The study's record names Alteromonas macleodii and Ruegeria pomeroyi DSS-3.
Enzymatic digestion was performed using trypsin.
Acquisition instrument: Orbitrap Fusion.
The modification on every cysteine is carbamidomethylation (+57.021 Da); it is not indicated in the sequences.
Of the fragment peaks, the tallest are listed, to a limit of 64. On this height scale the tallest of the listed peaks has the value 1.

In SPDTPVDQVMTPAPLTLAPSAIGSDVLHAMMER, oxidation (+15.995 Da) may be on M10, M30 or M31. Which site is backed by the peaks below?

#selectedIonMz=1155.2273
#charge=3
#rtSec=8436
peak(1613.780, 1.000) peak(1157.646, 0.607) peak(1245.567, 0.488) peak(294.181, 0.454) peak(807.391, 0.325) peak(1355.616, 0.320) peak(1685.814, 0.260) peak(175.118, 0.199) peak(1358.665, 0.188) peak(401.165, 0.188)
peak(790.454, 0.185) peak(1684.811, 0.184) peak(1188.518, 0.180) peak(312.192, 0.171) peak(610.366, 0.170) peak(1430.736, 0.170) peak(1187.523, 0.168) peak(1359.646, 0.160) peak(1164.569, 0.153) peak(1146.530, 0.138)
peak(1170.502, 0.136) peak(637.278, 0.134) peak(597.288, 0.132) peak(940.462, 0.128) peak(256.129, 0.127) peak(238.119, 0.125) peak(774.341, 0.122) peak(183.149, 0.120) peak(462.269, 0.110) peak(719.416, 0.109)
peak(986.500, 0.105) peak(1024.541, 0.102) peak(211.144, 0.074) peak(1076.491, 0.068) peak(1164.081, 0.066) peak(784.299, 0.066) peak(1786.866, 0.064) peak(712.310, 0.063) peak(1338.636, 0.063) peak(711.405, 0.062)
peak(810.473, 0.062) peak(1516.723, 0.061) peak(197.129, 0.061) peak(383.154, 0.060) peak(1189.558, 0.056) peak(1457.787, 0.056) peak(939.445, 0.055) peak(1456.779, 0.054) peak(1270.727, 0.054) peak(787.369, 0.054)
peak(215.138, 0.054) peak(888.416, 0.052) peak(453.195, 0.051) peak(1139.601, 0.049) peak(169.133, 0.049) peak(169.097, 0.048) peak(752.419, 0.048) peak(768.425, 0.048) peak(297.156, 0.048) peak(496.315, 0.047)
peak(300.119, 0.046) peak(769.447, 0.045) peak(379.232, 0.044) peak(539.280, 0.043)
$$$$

Compatible with y15++ at 807.391, y11 at 1245.567 and y15 at 1613.780: M10. Not compatible: M30. A fit to y15++ at 807.391, y11 at 1245.567 and y15 at 1613.780 is obtained with M10 and not with M31. It sits on M10: SPDTPVDQVM(ox)TPAPLTLAPSAIGSDVLHAMMER.

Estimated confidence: high
Assignments:
169.10	internal-PA
169.13	internal-PV-CO
175.12	y1
183.15	internal-PL-CO
197.13	internal-PV
211.14	internal-PL
215.14	internal-LT
238.12	internal-APS-H2O
256.13	internal-APS
294.18	internal-PLT-H2O
300.12	b3
312.19	internal-PLT
379.23	internal-PAPL
383.15	b4-H2O
401.17	b4
496.32	internal-PLTLA
539.28	internal-PVDQV
597.29	b6
637.28	y5
712.31	b7
774.34	y6
807.39	y15++
939.45	b9
986.50	y8
1170.50	b11-NH3
1187.52	b11
1188.52	b11 13C
1245.57	y11
1355.62	b13
1358.67	y12
1516.72	y14
1613.78	y15
1684.81	y16
1685.81	y16 13C